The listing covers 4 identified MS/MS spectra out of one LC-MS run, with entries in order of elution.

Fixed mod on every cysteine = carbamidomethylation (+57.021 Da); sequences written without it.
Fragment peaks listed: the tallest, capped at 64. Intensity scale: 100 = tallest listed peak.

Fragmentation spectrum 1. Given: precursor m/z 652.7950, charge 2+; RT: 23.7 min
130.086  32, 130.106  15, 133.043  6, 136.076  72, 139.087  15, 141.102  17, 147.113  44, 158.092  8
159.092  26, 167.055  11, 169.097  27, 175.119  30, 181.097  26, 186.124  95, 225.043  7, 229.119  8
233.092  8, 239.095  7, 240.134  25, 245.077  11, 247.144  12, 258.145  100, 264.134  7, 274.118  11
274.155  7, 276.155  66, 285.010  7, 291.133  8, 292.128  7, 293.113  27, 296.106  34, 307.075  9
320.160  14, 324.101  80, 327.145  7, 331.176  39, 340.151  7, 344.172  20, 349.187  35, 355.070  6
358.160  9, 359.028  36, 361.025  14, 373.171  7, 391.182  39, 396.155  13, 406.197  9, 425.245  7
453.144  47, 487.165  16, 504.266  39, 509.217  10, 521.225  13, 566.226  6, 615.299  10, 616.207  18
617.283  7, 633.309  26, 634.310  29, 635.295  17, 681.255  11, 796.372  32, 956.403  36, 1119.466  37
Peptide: GKYCYELDEK [confident]
Species: Equus caballus
Residues the ladder does not order: G1-K2
Assignments: 258.145 y2-H2O; 186.124 b2; 324.101 internal-YC; 136.076 imm Y; 276.155 y2; 453.144 internal-CYE; 147.113 y1; 504.266 y4; 331.176 b3-H2O; 391.182 y3; 1119.466 y8; 956.403 y7; 349.187 b3; 296.106 internal-YC-CO; 796.372 y6; 130.086 y1-NH3; 293.113 internal-YE; 169.097 b2-NH3; 633.309 y5; 616.207 internal-YCYE; 487.165 internal-YCY; 521.225 internal-YELD; 245.077 internal-DE; 509.217 b4; 615.299 y5-H2O; 358.160 internal-ELD; 406.197 internal-YEL; 229.119 internal-LD; 340.151 internal-ELD-H2O; 373.171 y3-H2O; 566.226 internal-CYEL; 133.043 imm C(cam)

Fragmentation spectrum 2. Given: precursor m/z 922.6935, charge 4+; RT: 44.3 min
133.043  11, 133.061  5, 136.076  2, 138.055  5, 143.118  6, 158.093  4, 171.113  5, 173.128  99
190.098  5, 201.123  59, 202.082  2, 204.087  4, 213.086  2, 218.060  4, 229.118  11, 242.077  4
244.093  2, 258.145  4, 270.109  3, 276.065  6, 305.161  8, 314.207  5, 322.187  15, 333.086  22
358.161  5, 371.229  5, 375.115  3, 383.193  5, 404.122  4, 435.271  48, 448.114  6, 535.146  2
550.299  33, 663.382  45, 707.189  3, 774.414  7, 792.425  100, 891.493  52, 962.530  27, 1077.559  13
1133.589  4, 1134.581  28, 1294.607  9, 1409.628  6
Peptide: TVIGPDGHKEVTKEVVNSEDGSDCGDAVELDLFR [fairly confident]
Residues the ladder does not order: T1-V2, P5-V11, T12-S22, F33-R34
Assignments: 792.425 y6; 173.128 a2; 201.123 b2; 891.493 y7; 435.271 y3; 663.382 y5; 550.299 y4; 1134.581 y10; 962.530 y8; 333.086 internal-DCG; 322.187 y2; 1077.559 y9; 229.118 internal-EV; 133.043 imm C(cam); 1294.607 y11; 305.161 y2-NH3; 774.414 y6-H2O; 143.118 internal-IG-CO; 276.065 internal-DC; 448.114 internal-DCGD; 1409.628 y12; 371.229 b4; 358.161 internal-ELD; 383.193 internal-IGPD; 314.207 b3; 171.113 internal-IG; 404.122 internal-CGDA; 218.060 internal-CG; 158.093 y1-NH3; 258.145 internal-KE; 1133.589 b11; 375.115 internal-DGSD; 270.109 internal-GPD; 202.082 internal-NS; 213.086 internal-PD; 244.093 internal-GDA

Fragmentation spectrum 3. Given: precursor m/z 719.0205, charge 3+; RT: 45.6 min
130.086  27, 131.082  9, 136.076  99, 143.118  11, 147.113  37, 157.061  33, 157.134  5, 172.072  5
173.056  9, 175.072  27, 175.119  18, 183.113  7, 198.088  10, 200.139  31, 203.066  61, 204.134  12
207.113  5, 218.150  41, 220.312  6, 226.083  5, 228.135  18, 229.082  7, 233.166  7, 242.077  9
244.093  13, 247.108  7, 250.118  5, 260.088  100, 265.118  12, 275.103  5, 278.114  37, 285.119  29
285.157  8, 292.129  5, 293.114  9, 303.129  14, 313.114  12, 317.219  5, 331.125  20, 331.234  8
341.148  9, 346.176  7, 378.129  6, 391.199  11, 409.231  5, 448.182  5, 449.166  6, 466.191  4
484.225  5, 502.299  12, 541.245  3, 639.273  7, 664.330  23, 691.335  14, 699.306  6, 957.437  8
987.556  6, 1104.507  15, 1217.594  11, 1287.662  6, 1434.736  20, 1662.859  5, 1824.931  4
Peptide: SDGAYNIFANDRESIGNLAK [confident]
Species: Equus caballus
Residues the ladder does not order: S1-D2, Y5-I7, A9-D11, R12-I15, G16-N17
Assignments: 260.088 b3; 136.076 imm Y; 203.066 b2; 218.150 y2; 278.114 internal-YN; 147.113 y1; 200.139 y2-H2O; 175.072 a2; 130.086 y1-NH3; 331.125 b4; 1434.736 y13; 228.135 internal-NI; 303.129 a4; 244.093 internal-DGA; 313.114 b4-H2O; 502.299 y5; 391.199 internal-YNI; 173.056 internal-DG; 242.077 b3-H2O; 285.157 internal-IGN; 331.234 y3; 1287.662 y12; 987.556 y9; 172.072 internal-GN; 292.129 internal-GAY; 448.182 internal-FAND; 250.118 internal-YN-CO; 1824.931 y16

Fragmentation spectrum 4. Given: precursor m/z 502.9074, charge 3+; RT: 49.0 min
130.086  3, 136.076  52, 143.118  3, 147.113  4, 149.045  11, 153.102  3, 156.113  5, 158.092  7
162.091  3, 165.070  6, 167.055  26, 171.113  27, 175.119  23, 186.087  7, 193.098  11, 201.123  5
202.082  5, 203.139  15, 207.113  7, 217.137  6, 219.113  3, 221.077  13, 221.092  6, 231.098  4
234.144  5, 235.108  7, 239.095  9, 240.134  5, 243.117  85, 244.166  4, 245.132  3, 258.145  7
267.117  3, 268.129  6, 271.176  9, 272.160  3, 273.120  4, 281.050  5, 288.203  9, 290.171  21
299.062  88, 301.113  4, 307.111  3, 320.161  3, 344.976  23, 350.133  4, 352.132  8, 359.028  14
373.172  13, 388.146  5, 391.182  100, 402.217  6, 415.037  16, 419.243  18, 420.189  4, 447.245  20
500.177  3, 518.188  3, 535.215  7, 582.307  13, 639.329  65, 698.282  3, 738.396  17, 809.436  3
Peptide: FSNADYAVGYMLR [confident]
Species: Equus caballus
Residues the ladder does not order: F1-S2, N3-A4
Assignments: 639.329 y5; 136.076 imm Y; 175.119 y1; 419.243 y3; 738.396 y6; 582.307 y4; 288.203 y2; 271.176 y2-NH3; 352.132 internal-GYM; 535.215 b5; 235.108 b2; 158.092 y1-NH3; 207.113 a2; 402.217 y3-NH3; 388.146 internal-SNAD; 350.133 internal-ADY; 420.189 b4; 301.113 internal-NAD; 273.120 internal-SNA; 698.282 b6; 809.436 y7; 518.188 b5-NH3; 320.161 internal-VGY

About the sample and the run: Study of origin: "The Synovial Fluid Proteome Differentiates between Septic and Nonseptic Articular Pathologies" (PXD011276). organism=Equus caballus. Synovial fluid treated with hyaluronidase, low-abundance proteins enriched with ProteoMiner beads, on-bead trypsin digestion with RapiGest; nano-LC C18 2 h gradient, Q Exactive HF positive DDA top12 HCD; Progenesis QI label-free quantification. Conditions of this sample: material: synovial fluid; health: osteochondrosis; extract: ProteoMiner low-abundance protein enrichment, on-bead tryptic digest. The protein sample was treated with trypsin for digestion.